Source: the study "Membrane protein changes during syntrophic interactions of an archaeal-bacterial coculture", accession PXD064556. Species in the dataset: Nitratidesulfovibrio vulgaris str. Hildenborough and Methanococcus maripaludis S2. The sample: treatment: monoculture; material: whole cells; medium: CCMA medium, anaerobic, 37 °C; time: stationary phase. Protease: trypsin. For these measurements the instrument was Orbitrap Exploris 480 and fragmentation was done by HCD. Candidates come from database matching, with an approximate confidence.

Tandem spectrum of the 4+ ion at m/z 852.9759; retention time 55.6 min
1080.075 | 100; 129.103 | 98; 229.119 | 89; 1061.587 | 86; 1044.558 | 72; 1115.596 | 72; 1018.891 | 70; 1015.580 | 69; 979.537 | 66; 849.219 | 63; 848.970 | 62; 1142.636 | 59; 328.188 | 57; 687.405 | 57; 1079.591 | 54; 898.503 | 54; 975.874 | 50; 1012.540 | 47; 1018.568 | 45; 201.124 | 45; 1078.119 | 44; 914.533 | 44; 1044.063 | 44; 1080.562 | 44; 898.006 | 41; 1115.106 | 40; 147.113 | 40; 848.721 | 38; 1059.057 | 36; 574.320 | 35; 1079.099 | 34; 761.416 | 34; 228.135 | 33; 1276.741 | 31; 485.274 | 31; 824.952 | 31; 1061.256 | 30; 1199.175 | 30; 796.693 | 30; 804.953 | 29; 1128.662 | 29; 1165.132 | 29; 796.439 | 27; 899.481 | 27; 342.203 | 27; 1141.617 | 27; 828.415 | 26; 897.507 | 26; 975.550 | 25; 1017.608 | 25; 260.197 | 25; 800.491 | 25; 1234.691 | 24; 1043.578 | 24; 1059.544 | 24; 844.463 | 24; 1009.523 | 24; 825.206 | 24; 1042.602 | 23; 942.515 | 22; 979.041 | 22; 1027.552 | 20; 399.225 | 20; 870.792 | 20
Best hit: LNKEVEDIAIEADKDRITQVLTNLIENAIK
Conf.: near certain
Molecular formula: C148H254N40O51 | Calculated mass: 3407.8512 Da | Mass error: +6.8 ppm | Matched intensity: 44% | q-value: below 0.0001 | Observed mass: 3407.874 Da
Peak labels:
1080.075 | 100 "?"; 129.103 | 98 "y1-H2O"; 229.119 | 89 "?"; 1061.587 | 86 "y28+++ 13C"; 1044.558 | 72 "?"; 1115.596 | 72 "?"; 1018.891 | 70 "?"; 1015.580 | 69 "y9"; 979.537 | 66 "?"; 849.219 | 63 "prec-NH3++++ 13C2"; 848.970 | 62 "prec-NH3++++ 13C"; 1142.636 | 59 "y20++"; 328.188 | 57 "?"; 687.405 | 57 "y6"; 1079.591 | 54 "?"; 898.503 | 54 "?"; 975.874 | 50 "?"; 1012.540 | 47 "b9"; 1018.568 | 45 "y27+++"; 201.124 | 45 "?"; 1078.119 | 44 "y19++"; 914.533 | 44 "y8"; 1044.063 | 44 "?"; 1080.562 | 44 "?"; 898.006 | 41 "?"; 1115.106 | 40 "?"; 147.113 | 40 "y1"; 848.721 | 38 "prec-NH3++++"; 1059.057 | 36 "?"; 574.320 | 35 "y5"; 1079.099 | 34 "?"; 761.416 | 34 "?"; 228.135 | 33 "b2"; 1276.741 | 31 "?"; 485.274 | 31 "b4"; 824.952 | 31 "?"; 1061.256 | 30 "y28+++"; 1199.175 | 30 "y21++"; 796.693 | 30 "?"; 804.953 | 29 "?"; 1128.662 | 29 "y10"; 1165.132 | 29 "?"; 796.439 | 27 "?"; 899.481 | 27 "?"; 342.203 | 27 "?"; 1141.617 | 27 "?"; 828.415 | 26 "b7"; 897.507 | 26 "y8-NH3"; 975.550 | 25 "y26+++"; 1017.608 | 25 "?"; 260.197 | 25 "y2"; 800.491 | 25 "y7"; 1234.691 | 24 "y22++"; 1043.578 | 24 "?"; 1059.544 | 24 "?"; 844.463 | 24 "?"; 1009.523 | 24 "?"; 825.206 | 24 "?"; 1042.602 | 23 "y18++"; 942.515 | 22 "y25+++"; 979.041 | 22 "?"; 1027.552 | 20 "b18++"; 399.225 | 20 "?"; 870.792 | 20 "?"